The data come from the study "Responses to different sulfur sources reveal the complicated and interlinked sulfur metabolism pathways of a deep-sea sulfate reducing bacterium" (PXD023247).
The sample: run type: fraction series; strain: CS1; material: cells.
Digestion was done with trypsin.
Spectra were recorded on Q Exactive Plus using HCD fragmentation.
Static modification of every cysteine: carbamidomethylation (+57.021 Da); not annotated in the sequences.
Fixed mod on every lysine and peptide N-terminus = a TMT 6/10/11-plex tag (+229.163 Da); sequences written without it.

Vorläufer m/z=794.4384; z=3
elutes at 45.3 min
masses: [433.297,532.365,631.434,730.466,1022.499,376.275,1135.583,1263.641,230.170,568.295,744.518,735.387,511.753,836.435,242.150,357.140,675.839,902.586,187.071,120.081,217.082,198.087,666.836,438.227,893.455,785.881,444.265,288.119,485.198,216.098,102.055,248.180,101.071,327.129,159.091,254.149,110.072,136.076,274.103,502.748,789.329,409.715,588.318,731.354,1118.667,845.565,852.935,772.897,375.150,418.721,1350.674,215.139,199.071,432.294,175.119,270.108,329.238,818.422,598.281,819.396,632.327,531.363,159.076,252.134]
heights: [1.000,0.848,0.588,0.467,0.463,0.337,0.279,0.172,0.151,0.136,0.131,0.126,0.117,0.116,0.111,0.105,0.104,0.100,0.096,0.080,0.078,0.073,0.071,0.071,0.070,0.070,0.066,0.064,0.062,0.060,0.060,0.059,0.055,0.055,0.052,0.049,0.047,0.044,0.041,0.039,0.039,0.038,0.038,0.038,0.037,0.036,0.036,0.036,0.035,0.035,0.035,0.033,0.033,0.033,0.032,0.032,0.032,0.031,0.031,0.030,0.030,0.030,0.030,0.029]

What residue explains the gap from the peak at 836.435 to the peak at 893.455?
Here the gap is 57.020, a match for glycine (G) with its residue mass of 57.021.

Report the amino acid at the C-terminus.
K (lysine).

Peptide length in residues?
It has 19 residues.

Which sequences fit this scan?
VDGSFTGEIQSEGTLVVGK, probability 99%

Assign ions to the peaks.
[(376.275, "y1"), (433.297, "y2"), (532.365, "y3"), (631.434, "y4"), (744.518, "y5"), (845.565, "y6"), (902.586, "y7"), (1118.667, "y9"), (329.238, "b1"), (444.265, "b2"), (588.318, "b4"), (735.387, "b5"), (836.435, "b6"), (893.455, "b7"), (1022.499, "b8"), (1135.583, "b9"), (1263.641, "b10"), (1350.674, "b11"), (818.422, "b6-H2O"), (159.076, "TG internal"), (187.071, "GE internal"), (198.087, "QS-H2O internal"), (199.071, "SE-H2O internal"), (215.139, "TL internal"), (216.098, "QS internal"), (217.082, "SE internal"), (242.150, "IQ internal"), (270.108, "TGE-H2O internal"), (274.103, "SEG internal"), (288.119, "TGE internal"), (375.150, "SEGT internal"), (101.071, "imm(Q)"), (102.055, "imm(E)"), (120.081, "imm(F)"), (230.170, "cleaved tag")]

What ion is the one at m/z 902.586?
The peak at m/z 902.586 belongs to y7, i.e. the last 7 residues (GTLVVGK), charge 1+.

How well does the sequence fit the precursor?
Taking 794.4370 as the calculated m/z, the error equals +1.8 ppm.

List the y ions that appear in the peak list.
y1, y2, y3, y4, y5, y6, y7 and y9.

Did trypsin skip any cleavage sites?
Missed cleavages: none.